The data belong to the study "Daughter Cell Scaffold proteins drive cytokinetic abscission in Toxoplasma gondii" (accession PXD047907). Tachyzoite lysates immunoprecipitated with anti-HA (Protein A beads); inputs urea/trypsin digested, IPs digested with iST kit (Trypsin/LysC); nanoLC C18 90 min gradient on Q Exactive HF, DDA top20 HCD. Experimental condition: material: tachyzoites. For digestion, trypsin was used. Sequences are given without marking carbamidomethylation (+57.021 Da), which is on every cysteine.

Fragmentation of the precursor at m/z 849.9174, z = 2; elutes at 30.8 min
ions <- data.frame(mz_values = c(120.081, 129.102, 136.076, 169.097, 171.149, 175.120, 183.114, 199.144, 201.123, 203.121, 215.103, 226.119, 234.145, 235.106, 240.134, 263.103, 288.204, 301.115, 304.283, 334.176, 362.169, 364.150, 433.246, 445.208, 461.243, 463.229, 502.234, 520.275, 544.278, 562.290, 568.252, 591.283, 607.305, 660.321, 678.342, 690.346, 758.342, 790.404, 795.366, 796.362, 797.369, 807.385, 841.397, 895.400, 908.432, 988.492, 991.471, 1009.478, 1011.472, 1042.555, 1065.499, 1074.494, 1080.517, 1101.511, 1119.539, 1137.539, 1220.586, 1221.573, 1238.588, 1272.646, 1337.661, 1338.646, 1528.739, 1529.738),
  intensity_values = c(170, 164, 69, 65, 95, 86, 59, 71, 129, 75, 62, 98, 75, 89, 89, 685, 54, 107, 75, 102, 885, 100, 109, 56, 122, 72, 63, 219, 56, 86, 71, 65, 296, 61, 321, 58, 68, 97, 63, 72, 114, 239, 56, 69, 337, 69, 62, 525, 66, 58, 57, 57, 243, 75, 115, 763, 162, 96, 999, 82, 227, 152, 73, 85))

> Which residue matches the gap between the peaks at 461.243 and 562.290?
The two peaks differ by 101.047; this matches threonine (T), residue mass 101.048.

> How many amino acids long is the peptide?
Residues: 18.

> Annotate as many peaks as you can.
234.145 [y2]; 520.275 [y6]; 607.305 [y7]; 678.342 [y8]; 807.385 [y9]; 908.432 [y10]; 1009.478 [y11]; 1080.517 [y12]; 1137.539 [y13]; 1238.588 [y14]; 1337.661 [y15]; 263.103 [b2]; 362.169 [b3]; 461.243 [b4]; 562.290 [b5]; 690.346 [b7]; 129.102 [y1-H2O]; 991.471 [y11-H2O]; 1119.539 [y13-H2O]; 1220.586 [y14-H2O]; 544.278 [b5-H2O]; 235.106 [a2]; 334.176 [a3]; 433.246 [a4]; 841.397 [p-NH3 2+]; 171.149 [internal VV-CO]; 183.114 [internal VT-H2O]; 199.144 [internal VV]; 201.123 [internal VT]; 215.103 [internal DV]; 120.081 [imm F]

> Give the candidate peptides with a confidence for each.
FDVVTGATTEASGTGASK (99%)

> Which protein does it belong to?
signal-recognition-particle GTPase (TGGT1_313100, S7UTJ4), residues 109 to 126.

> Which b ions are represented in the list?
b2, b3, b4, b5 and b7.

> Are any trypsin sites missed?
Missed cleavages: none.

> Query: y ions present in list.
y2, y6, y7, y8, y9, y10, y11, y12, y13, y14 and y15.